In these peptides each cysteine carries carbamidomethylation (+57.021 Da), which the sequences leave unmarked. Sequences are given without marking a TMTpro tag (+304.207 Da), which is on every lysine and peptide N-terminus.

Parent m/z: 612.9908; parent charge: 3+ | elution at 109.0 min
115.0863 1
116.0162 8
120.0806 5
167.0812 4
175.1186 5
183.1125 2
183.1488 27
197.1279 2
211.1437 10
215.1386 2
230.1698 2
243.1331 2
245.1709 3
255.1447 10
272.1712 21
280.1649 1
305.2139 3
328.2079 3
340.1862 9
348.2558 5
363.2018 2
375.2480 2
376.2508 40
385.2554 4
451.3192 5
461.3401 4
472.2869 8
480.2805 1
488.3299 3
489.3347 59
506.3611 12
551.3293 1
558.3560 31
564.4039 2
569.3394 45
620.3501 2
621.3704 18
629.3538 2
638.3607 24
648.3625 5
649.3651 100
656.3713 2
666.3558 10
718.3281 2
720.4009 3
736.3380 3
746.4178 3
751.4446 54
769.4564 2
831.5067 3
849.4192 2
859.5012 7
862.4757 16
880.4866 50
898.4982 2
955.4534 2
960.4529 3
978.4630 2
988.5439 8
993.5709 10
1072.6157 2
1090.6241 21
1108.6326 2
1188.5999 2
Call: ALCPLEIS(+79.97)PSLPR - 99%
Explained intensity: 81%
Backbone bonds with an ion: 12 of 12
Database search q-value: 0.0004
Order not shown by the fragments: none
Explained peaks: {"y1": 175.1186, "y2": 272.1712, "y3": 385.2554, "y4": 472.2869, "y5": 569.3394, "y6": 736.3380, "y7": 849.4192, "y8": 978.4630, "y10": 1188.5999, "b1": 376.2508, "b2": 489.3347, "b3": 649.3651, "b4": 746.4178, "b5": 859.5012, "b6": 988.5439, "y2-NH3": 255.1447, "y5-H2O": 551.3293, "y6-H3PO4": 638.3607, "y6-H2O": 718.3281, "y7-H3PO4": 751.4446, "y8-H3PO4": 880.4866, "y8-H2O": 960.4529, "y9-H3PO4": 993.5709, "y10-H3PO4": 1090.6241, "a1": 348.2558, "a2": 461.3401, "a3": 621.3704, "a5": 831.5067, "internal PL-CO": 183.1488, "internal PL": 211.1437, "internal LE-CO": 215.1386, "internal LE": 243.1331, "internal PLE": 340.1862, "intact tag": 305.2139}

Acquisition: Sample organism: Rattus norvegicus. Sample conditions: material: hippocampus; time: aged (70 weeks old at start); extract: phosphopeptide enrichment; tmt mix: ethanol gavage and water gavage rats; fraction: 4. Digestion was done with trypsin. The spectra were recorded on Q Exactive HF.